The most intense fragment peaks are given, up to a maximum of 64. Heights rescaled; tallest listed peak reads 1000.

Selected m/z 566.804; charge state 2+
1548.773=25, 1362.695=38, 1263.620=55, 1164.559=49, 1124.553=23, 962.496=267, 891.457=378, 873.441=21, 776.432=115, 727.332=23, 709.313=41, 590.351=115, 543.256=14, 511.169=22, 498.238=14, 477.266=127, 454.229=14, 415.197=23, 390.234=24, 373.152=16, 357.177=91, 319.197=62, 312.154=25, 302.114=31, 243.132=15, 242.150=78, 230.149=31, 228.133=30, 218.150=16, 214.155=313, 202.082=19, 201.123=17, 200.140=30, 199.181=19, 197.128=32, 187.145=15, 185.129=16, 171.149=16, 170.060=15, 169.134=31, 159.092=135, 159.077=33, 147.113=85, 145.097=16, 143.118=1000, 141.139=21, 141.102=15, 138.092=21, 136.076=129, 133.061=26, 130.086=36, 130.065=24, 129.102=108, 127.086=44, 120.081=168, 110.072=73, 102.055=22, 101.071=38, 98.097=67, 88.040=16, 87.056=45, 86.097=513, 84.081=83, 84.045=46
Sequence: [Carbamidomethyl]-IADWLSATAK - 0.80; else something unlisted - 0.20
Observed mass: 1131.593 Da
Fragment ions:
m/z 147.113: y1
m/z 218.150: y2
m/z 319.197: y3
m/z 390.234: y4
m/z 477.266: y5
m/z 590.351: y6
m/z 776.432: y7
m/z 891.457: y8
m/z 962.496: y9
m/z 242.150: b2
m/z 357.177: b3
m/z 543.256: b4
m/z 129.102: y1-H2O
m/z 130.086: y1-NH3
m/z 200.140: y2-H2O
m/z 201.123: y2-NH3
m/z 873.441: y8-H2O
m/z 143.118: a1
m/z 214.155: a2
m/z 159.077: SA internal
m/z 302.114: DW internal
m/z 373.152: ADW internal
m/z 415.197: DWL internal
m/z 84.081: immonium K-NH3
m/z 86.097: immonium L/I
m/z 88.040: immonium D
m/z 159.092: immonium W

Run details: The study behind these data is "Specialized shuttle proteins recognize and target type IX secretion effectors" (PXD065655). Species of origin: Flavobacterium johnsoniae. Sample conditions: strain: CJ1827 (streptomycin-resistant derivative of ATCC 17061); material: cell lysate; medium: Casitone Yeast Extract (CYE); extract: anti-GFP co-immunoprecipitation after DSSO cross-linking. Digestion was done with trypsin. Note that the instrument was Q Exactive Plus. Fragment peaks have been charge-reduced to 1+ wherever their charge could be determined.